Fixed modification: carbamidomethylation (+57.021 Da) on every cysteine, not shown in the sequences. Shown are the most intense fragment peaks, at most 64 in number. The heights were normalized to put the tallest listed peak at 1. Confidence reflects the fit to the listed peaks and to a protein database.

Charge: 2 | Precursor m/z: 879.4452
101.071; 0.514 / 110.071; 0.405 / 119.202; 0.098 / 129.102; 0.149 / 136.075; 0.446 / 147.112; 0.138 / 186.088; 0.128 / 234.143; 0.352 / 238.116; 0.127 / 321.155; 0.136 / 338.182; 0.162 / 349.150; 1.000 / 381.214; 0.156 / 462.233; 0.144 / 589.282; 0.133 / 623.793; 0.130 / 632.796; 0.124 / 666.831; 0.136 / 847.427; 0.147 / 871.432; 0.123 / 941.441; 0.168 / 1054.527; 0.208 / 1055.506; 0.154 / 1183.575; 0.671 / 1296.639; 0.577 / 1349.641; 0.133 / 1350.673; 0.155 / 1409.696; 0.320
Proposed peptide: unidentified

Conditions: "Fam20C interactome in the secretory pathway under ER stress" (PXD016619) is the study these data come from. The sample is from Homo sapiens. Experimental condition: strain: HepG2; material: cells; genotype: FLAG-tagged Fam20C overexpression; extract: anti-FLAG immunoprecipitation, in-gel digest. enzyme=trypsin. Fragmentation by HCD; spectra measured on Q Exactive.